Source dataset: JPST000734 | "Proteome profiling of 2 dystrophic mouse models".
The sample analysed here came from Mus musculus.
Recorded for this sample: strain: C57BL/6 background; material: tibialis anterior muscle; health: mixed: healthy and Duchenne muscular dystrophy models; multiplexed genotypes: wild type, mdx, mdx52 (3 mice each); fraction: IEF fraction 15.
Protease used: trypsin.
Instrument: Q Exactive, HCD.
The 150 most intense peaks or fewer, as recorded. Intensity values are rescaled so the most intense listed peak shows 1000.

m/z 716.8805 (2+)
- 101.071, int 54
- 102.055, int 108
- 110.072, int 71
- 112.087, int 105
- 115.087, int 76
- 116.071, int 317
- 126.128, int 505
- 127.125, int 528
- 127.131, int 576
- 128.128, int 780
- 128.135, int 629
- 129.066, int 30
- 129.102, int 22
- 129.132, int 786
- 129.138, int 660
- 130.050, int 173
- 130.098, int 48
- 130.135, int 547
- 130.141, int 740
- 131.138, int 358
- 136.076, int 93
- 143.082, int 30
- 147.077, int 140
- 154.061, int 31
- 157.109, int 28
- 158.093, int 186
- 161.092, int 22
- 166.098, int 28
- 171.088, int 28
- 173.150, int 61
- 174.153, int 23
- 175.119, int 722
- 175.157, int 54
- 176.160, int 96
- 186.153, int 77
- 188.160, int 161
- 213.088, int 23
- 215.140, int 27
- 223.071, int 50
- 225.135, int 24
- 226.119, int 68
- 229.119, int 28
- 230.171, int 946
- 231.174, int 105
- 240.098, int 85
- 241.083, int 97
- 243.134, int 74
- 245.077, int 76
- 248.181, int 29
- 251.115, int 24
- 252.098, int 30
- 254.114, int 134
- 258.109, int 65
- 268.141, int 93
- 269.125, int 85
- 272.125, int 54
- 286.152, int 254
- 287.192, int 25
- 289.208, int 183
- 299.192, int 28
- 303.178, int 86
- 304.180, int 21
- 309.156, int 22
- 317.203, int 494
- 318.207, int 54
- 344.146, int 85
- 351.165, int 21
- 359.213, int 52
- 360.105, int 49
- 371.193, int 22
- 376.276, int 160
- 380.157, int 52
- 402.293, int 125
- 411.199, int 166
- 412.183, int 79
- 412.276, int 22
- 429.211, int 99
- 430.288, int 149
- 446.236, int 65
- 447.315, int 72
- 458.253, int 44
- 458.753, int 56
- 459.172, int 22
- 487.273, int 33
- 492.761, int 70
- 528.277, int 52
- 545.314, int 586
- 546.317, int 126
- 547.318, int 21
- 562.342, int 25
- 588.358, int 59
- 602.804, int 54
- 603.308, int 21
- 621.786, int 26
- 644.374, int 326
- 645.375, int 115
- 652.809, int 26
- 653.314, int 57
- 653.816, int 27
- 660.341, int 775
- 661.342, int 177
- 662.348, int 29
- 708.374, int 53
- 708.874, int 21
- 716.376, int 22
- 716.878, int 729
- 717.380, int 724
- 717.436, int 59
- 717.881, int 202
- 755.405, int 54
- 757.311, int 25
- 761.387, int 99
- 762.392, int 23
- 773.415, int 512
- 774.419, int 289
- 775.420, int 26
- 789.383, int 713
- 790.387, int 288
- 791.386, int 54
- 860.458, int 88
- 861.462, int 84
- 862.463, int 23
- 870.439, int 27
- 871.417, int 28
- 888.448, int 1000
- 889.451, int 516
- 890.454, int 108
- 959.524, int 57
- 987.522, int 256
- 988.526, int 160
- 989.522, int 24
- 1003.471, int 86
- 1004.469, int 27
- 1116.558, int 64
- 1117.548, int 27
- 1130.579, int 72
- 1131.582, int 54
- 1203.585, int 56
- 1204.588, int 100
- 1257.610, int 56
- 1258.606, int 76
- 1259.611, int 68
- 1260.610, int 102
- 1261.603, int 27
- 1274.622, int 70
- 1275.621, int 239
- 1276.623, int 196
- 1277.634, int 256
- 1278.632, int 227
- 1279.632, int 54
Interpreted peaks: 175.119 = y1 +R; 303.178 = y2 +Q; 446.236 = y3 +E(me); 644.374 = y5 +VV; 773.415 = y6 +E; 1003.471 = y8 +DD; 1116.558 = y9 +I; 317.203 = b1 +(tmt)-S; 430.288 = b2 +I; 545.314 = b3 +D; 660.341 = b4 +D; 789.383 = b5 +E; 888.448 = b6 +V; 987.522 = b7 +V; 1130.579 = b8 +E(me); 157.109 = y1-H2O; 158.093 = y1-NH3; 286.152 = y2-NH3; 429.211 = y3-NH3; 528.277 = y4-NH3; 755.405 = y6-H2O; 871.417 = y7-NH3; 412.276 = b2-H2O; 870.439 = b6-H2O; 289.208 = a1; 402.293 = a2; 761.387 = a5; 860.458 = a6; 959.524 = a7; 716.878 = parent^2+; 215.140 = internal VE(me)-CO; 229.119 = internal ID; 243.134 = internal VE(me); 245.077 = internal DE; 254.114 = internal E(me)Q-H2O; 272.125 = internal E(me)Q; 344.146 = internal IDD; 360.105 = internal DDE; 371.193 = internal VE(me)Q; 459.172 = internal DDEV; 101.071 = immonium Q; 102.055 = immonium E; 112.087 = immonium R-NH3; 230.171 = tag ion; 126.128 = reporter; 127.125 = reporter; 127.131 = reporter; 128.128 = reporter; 128.135 = reporter; 129.132 = reporter; 129.138 = reporter; 130.135 = reporter; 130.141 = reporter; 131.138 = reporter; 231.174 = tag ion iso1; 304.180 = y2 iso1; 318.207 = b1 iso1; 546.317 = b3 iso1; 547.318 = b3 iso2; 645.375 = y5 iso1; 661.342 = b4 iso1; 662.348 = b4 iso2; 717.380 = parent^2+ iso1; 717.881 = parent^2+ iso2; 762.392 = a5 iso1; 774.419 = y6 iso1; 775.420 = y6 iso2; 790.387 = b5 iso1; 791.386 = b5 iso2; 861.462 = a6 iso1; 862.463 = a6 iso2; 889.451 = b6 iso1; 890.454 = b6 iso2; 988.526 = b7 iso1; 989.522 = b7 iso2; 1004.469 = y8 iso1; 1131.582 = b8 iso1
Peptide matches: {"(tmt)-SIDDEVVE(me)QR": "90%"}
PTMs: a TMT 6/10/11-plex tag on the N-terminus and methylation on E8 | Calculated monoisotopic mass: 1431.7408 Da | Explained intensity: 79% | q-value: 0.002 | Protein: 5'-AMP-activated protein kinase catalytic subunit alpha-2 (Prkaa2, Q8BRK8) | Location: 471-480 | Species: Mus musculus | Precursor neutral mass: 1431.746 Da | Residues the ladder does not order: none